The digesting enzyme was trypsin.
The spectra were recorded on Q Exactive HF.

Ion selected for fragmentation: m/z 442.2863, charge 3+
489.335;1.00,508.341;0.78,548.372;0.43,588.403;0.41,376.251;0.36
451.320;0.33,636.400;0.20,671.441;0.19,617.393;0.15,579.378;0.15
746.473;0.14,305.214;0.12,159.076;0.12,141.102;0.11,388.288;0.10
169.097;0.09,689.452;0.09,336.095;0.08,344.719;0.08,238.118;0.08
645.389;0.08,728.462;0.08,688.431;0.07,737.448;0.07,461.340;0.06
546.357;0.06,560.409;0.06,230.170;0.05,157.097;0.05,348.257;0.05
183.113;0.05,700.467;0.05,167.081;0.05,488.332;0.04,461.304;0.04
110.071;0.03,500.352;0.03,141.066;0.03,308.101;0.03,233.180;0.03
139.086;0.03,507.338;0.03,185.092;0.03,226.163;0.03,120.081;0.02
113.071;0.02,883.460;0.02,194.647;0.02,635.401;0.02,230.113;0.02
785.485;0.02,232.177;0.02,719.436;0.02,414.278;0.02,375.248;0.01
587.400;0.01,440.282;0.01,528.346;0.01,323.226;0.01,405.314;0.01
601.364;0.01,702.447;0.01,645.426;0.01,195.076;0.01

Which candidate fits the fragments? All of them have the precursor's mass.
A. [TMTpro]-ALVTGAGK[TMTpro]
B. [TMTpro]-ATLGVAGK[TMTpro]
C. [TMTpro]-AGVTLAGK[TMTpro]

Chosen: A ([TMTpro]-ALVTGAGK[TMTpro]).

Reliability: secure
What each peak is: {"internal TG-H2O": 141.066, "internal TG": 159.076, "y1++": 226.163, "internal TGA": 230.113, "intact tag": 305.214, "a1+": 348.257, "b1+": 376.251, "y1+": 451.320, "a2+": 461.340, "b2+": 489.335, "y2+": 508.341, "a3+": 560.409, "y3+": 579.378, "b3+": 588.403, "y4+": 636.400, "b4-H2O+": 671.441, "b4+": 689.452, "y5-H2O+": 719.436, "b5-H2O+": 728.462, "y5+": 737.448, "b5+": 746.473}